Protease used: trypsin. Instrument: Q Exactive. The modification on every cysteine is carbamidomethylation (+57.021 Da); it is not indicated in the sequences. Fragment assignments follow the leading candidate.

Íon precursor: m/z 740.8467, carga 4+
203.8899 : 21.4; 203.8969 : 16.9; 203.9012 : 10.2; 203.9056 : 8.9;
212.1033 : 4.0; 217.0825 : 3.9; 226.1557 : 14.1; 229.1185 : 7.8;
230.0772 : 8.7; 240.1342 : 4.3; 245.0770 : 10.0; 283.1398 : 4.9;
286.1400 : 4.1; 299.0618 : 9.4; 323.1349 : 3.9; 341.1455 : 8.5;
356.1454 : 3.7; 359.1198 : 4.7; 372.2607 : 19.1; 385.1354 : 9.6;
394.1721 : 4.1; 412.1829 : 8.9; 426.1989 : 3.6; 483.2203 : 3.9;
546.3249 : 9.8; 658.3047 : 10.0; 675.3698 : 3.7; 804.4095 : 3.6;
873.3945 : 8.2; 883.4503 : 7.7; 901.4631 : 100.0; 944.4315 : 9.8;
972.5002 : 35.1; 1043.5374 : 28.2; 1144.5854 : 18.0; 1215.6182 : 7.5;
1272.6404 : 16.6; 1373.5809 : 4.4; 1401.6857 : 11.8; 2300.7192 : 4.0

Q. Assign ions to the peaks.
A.
| m/z | ion |
|---|---|
| 372.2607 | y3 |
| 546.3249 | y5 |
| 675.3698 | y6 |
| 804.4095 | y7 |
| 901.4631 | y8 |
| 972.5002 | y9 |
| 1043.5374 | y10 |
| 1144.5854 | y11 |
| 1215.6182 | y12 |
| 1272.6404 | y13 |
| 1401.6857 | y14 |
| 658.3047 | b6 |
| 873.3945 | b8 |
| 944.4315 | b9 |
| 1373.5809 | b13 |
| 883.4503 | y8-H2O |
| 217.0825 | internal-ES |
| 226.1557 | internal-PK |
| 229.1185 | internal-VE |
| 230.0772 | internal-ND |
| 240.1342 | internal-AAP |
| 245.0770 | internal-DE |
| 286.1400 | internal-VEG |
| 356.1454 | internal-PEE |
| 359.1198 | internal-NDE |

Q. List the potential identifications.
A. {"IKDDGETNANDEASVEGATAAPEESSPKK": "very high, 99%"}

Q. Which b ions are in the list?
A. b6, b8, b9 and b13.

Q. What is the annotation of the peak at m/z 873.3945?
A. mz=873.3945; ion=b8; description=the first 8 residues (IKDDGETN), charge 1+

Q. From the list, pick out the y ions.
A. y3, y5, y6, y7, y8, y9, y10, y11, y12, y13 and y14.

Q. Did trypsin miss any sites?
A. Cleavage did not occur after K2 and K28; the total is 2.